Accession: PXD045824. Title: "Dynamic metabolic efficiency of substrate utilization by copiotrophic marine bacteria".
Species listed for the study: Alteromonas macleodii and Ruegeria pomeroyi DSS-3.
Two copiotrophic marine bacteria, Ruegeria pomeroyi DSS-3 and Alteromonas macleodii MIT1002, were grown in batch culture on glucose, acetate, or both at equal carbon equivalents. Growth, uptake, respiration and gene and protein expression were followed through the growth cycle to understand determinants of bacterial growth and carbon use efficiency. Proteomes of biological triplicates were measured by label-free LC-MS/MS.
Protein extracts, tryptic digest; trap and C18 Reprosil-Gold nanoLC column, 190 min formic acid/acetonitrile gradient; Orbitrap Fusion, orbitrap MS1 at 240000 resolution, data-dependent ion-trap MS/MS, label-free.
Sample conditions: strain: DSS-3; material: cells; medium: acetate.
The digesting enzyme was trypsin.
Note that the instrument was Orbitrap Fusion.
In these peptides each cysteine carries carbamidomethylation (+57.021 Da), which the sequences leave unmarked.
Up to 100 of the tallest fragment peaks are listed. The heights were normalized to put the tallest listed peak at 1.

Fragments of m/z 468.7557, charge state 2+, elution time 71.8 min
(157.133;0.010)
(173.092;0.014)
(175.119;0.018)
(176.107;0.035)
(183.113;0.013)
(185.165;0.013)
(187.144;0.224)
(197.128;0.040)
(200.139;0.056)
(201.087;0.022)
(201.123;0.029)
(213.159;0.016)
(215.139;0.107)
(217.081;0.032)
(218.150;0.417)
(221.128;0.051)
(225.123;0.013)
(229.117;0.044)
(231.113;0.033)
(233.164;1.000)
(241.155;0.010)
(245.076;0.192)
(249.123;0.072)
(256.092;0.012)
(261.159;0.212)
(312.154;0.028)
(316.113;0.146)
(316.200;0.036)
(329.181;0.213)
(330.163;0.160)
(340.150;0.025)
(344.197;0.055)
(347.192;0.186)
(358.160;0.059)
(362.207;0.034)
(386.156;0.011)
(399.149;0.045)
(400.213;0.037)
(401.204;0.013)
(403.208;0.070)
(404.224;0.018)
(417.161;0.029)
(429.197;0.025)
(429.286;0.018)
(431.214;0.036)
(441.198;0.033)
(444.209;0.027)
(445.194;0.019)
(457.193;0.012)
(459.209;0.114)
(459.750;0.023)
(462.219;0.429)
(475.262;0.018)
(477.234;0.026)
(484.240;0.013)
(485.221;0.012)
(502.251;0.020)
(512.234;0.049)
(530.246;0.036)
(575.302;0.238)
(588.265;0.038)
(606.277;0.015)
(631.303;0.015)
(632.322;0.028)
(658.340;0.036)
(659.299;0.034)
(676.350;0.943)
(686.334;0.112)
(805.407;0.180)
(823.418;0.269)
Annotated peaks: a2 = 233.164 | y6 = 676.350 | y4 = 462.219 | y2 = 218.150 | y7 = 823.418 | y5 = 575.302 | int(TI-CO) = 187.144 | y3-H2O = 329.181 | b2 = 261.159 | int(DE) = 245.076 | y3 = 347.192 | y7-H2O = 805.407 | y3-NH3 = 330.163 | int(DEA) = 316.113 | int(TIDE) = 459.209 | int(TI) = 215.139 | int(FT) = 249.123 | y7-H2O++ = 403.208 | int(IDE) = 358.160 | y2-H2O = 200.139 | b3-H2O = 344.197 | int(FT-CO) = 221.128 | int(ID) = 229.117 | int(TI-H2O) = 197.128 | y6-H2O = 658.340 | b3 = 362.207 | int(FT-H2O) = 231.113 | int(DE-CO) = 217.081 | y2-NH3 = 201.123 | y4-H2O = 444.209 | int(FTID) = 477.234 | int(IDE-H2O) = 340.150 | int(IDEA) = 429.197 | precursor-H2O++ = 459.750 | int(EA) = 201.087 | y4-NH3 = 445.194 | int(EA-CO) = 173.092
Putative peptide: LFTIDEAK, 0.99
Modified residues: none | Molecular formula: C43H69N9O14 | Monoisotopic mass: 935.4964 Da | Explained intensity: 87% | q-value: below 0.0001 | Protein: Probable branched-chain-amino-acid aminotransferase (SPO3604, Q5LMF9) | Protein positions: 229-236 | Observed mass: 935.497 Da | Order taken from the database: A7-K8